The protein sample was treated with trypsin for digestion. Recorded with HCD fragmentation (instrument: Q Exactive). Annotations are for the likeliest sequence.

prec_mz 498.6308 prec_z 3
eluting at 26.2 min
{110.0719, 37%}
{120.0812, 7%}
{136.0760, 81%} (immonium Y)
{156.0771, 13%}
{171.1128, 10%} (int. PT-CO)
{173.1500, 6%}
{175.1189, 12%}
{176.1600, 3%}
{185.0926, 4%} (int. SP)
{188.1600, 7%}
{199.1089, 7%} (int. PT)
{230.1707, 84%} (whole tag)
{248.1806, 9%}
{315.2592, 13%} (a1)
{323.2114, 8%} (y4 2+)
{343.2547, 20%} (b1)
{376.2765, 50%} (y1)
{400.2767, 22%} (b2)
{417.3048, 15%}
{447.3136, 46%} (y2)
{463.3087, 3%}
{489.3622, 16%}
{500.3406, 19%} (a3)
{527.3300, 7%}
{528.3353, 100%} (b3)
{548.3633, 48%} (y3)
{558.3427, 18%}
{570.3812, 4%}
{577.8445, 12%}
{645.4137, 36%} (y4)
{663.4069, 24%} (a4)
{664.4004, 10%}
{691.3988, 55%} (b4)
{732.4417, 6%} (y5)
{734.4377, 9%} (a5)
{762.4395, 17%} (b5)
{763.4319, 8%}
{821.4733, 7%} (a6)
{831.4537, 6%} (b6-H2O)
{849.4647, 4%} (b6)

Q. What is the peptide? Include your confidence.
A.
1. [TMT6plex]-LGQYASPTAK[TMT6plex] (99%)

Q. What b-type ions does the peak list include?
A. b1, b2, b3, b4, b5 and b6.

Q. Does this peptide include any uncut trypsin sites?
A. There are none.

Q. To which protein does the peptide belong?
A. Complement C4-A (C4A, P0C0L4), residues 691 to 700 (shared; other genes: 1).

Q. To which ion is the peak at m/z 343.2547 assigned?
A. Assignment for m/z 343.2547: b1, i.e. the first residue (L), charge 1+.